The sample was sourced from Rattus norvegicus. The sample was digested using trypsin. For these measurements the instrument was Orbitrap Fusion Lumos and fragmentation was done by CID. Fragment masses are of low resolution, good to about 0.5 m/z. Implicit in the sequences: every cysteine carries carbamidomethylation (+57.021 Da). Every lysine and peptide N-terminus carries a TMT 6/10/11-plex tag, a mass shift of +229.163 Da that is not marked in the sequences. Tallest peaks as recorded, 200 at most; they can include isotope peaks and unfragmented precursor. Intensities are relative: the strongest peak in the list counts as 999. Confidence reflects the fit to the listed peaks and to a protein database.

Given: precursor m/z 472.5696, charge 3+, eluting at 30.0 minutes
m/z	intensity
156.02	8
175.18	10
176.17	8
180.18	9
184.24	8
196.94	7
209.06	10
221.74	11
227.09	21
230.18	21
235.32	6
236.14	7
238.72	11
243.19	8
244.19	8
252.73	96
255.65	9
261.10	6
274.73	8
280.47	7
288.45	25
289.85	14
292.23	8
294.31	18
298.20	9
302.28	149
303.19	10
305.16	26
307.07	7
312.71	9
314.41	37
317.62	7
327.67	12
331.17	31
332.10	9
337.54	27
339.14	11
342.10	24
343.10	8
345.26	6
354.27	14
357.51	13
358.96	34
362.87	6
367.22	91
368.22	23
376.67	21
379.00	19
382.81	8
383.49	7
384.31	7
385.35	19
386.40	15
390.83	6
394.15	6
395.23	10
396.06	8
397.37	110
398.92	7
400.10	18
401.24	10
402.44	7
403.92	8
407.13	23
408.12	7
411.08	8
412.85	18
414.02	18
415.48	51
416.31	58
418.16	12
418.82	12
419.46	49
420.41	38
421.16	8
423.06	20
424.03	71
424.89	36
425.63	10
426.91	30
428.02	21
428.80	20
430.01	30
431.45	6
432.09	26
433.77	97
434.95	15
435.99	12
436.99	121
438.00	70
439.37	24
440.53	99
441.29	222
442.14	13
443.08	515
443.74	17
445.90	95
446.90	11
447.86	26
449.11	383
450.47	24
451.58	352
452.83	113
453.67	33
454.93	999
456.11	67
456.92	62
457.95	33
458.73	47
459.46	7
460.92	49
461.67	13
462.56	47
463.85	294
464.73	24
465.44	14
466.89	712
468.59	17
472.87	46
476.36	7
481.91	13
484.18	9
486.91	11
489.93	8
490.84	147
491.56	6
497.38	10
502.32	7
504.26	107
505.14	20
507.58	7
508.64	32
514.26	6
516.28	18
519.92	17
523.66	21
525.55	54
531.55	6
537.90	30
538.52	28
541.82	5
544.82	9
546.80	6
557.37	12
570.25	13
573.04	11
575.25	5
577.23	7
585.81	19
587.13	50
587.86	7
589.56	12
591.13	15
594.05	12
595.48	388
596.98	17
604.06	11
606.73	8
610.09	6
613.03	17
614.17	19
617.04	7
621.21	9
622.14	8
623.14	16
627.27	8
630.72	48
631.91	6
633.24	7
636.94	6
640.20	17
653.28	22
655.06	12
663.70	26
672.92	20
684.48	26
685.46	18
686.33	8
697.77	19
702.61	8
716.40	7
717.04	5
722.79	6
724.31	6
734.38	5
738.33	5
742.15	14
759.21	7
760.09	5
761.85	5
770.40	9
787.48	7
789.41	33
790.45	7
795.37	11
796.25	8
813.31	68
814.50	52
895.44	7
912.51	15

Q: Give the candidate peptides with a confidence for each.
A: HHVADREDHA - high

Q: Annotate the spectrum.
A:
ion	m/z
precursor-H2O^3	466.89
b9^3	443.08
b8^2	595.48
b3^2	302.28
b8^3	397.37
b2	504.26
b2^2	252.73
b1	367.22
y7	813.31
b5	789.41
b7^2	537.90
y3	342.10
y7^2	407.13
b1+i	368.22
y2	227.09
b2+i	505.14
b5+i	790.45